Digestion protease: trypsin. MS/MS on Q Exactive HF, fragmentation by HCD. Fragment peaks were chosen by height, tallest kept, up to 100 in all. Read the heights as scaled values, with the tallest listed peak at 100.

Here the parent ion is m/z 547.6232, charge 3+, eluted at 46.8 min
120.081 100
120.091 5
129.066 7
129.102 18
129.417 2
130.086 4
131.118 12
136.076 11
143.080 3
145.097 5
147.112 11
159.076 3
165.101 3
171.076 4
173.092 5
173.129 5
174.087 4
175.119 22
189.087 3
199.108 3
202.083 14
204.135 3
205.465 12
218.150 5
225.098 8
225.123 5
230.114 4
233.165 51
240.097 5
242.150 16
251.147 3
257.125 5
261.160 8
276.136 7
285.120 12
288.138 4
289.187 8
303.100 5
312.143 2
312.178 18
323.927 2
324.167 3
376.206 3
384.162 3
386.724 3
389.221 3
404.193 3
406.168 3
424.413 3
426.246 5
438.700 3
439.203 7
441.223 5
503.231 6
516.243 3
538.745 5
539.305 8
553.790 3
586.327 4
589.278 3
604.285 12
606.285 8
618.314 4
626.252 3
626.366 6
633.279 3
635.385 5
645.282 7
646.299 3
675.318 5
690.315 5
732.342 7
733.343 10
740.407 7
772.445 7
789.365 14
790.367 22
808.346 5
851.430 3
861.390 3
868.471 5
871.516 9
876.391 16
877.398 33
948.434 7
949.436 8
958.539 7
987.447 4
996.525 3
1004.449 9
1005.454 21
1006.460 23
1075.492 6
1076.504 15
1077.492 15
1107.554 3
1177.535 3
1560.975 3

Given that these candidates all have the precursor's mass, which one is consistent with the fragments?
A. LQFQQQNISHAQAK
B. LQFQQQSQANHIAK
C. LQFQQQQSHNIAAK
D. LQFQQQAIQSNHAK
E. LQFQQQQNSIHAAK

Answer: E
The matched b and y ions number 6 for A, 6 for B, 9 for C, 6 for D and 11 for E.

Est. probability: 99%
Assignments: immonium F = 120.081, y1-H2O+ = 129.102, y1-NH3+ = 130.086, y3++ = 145.097, y1+ = 147.112, y2+ = 218.150, b2-NH3+ = 225.123, b2+ = 242.150, y3+ = 289.187, b3+ = 389.221, int QFQ = 404.193, y4+ = 426.246, y10-H2O++ = 553.790, y11-NH3++ = 618.314, y6+ = 626.366, y7+ = 740.407, y8-NH3+ = 851.430, y8+ = 868.471, y9+ = 996.525, y10-NH3+ = 1107.554